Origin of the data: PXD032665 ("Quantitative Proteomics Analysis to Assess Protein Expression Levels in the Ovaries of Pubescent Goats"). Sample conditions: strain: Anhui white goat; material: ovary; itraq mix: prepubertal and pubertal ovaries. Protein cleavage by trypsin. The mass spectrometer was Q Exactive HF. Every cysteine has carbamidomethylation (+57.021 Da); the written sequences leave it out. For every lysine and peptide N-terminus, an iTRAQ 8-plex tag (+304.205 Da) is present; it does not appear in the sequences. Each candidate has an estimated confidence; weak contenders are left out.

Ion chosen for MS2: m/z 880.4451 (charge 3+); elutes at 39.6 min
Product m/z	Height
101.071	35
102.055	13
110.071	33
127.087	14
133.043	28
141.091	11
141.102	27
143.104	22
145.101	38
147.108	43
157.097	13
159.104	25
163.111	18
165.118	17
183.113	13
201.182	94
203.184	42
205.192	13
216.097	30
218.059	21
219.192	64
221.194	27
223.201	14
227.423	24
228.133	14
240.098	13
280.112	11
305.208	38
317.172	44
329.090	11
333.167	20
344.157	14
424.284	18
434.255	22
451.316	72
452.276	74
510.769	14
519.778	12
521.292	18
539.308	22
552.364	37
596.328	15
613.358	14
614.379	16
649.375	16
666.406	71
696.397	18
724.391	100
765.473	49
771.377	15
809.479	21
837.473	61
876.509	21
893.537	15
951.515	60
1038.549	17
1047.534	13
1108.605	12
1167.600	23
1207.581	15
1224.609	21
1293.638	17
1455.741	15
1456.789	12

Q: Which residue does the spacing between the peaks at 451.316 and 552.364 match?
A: The match is threonine (T): gap 101.048, residue mass 101.048.

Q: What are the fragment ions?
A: 101.071 (Imm-Q), 102.055 (Imm-E), 133.043 (Imm-C(cam)), 216.097 (int SQ), 218.059 (int GC), 228.133 (int LN), 344.157 (int SQQ), 424.284 (a_1), 451.316 (y_1), 452.276 (b_1), 521.292 (b_2-H2O), 539.308 (b_2), 552.364 (y_2), 596.328 (b_3), 649.375 (y_3-NH3), 666.406 (y_3), 696.397 (a_4), 724.391 (b_4), 765.473 (y_4), 809.479 (a_5), 837.473 (b_5), 876.509 (y_5-NH3), 893.537 (y_5), 951.515 (b_6), 1038.549 (b_7), 1108.605 (y_7), 1167.600 (b_8), 1207.581 (b_9-NH3), 1224.609 (b_9)

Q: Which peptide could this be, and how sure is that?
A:
1. FSGQLNSEGCFSQQVNTK, probability 0.99

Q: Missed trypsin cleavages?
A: The peptide contains none.

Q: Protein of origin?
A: Alpha-2-macroglobulin bait region domain-containing protein (A0A8C2NDC4), residues 275 to 292; number of other genes with the same peptide: 3.

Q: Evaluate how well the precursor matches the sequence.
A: The m/z calculates to 880.4496, so the error is -5.2 ppm.